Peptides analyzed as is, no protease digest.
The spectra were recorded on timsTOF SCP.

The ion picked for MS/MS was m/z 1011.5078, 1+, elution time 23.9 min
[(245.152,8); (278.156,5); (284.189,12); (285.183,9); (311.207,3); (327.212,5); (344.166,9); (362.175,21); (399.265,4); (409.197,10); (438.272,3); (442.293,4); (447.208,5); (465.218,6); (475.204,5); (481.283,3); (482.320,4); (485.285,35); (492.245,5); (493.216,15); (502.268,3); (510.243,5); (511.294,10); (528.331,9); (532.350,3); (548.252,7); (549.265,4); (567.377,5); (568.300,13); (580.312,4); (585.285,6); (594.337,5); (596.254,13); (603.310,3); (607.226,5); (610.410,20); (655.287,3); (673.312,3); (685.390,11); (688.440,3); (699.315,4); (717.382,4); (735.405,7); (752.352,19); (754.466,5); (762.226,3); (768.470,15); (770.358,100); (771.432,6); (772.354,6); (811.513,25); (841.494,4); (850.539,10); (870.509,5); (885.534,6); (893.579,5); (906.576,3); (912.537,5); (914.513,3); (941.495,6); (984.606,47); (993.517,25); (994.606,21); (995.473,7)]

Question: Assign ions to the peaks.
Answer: 278.16 = y2, 311.21 = a3, 344.17 = internal PYT-H2O, 362.18 = internal PYT, 409.20 = y3, 492.25 = y4-H2O, 493.22 = y4-NH3, 502.27 = b4, 510.24 = y4, 603.31 = b5, 655.29 = y5-H2O, 673.31 = y5, 752.35 = y6-H2O, 770.36 = y6, 993.52 = p-H2O

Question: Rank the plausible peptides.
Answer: QIPYTMMK
Est. probability: 98%

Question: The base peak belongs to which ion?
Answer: Ion y6 is the peak at m/z 770.358: the last 6 residues (PYTMMK), charge 1+.

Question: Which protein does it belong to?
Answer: Solute carrier family 25 member 3 (SLC25A3, Q00325), residues 227 to 234.